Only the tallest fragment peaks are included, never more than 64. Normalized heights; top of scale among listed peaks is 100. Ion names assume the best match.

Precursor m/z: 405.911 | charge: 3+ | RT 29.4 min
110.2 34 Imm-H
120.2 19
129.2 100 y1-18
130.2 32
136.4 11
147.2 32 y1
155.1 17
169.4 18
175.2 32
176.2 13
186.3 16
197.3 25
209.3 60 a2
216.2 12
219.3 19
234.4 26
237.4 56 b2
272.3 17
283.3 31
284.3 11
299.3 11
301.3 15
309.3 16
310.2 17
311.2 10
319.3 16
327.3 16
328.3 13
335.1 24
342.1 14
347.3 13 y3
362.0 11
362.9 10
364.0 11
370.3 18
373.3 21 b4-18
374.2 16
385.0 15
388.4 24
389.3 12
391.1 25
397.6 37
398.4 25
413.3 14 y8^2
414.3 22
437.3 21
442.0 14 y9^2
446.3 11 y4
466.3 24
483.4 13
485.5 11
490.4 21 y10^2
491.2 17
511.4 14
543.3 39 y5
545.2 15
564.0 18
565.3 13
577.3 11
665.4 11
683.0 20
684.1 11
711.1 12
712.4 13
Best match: HVPGPGKPVLSK (0.99)
PTMs: none | Formula: C56H94N16O14 | Monoisotopic mass: 1214.7135 Da | Intensity explained: 32% | Bonds covered: 7 of 11 | From protein: APC membrane recruitment protein 2 (Amer2, Q8CCJ4)

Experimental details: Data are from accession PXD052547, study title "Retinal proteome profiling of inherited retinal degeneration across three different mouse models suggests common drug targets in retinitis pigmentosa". The sample was obtained from Mus musculus. Sample details: material: retina; genotype: RhoP23H/WT heterozygous; health: retinitis pigmentosa model (autosomal dominant). Proteins were proteolysed with trypsin. These are HCD spectra acquired on Orbitrap Fusion Lumos. Fragment tolerance: 0.5 m/z.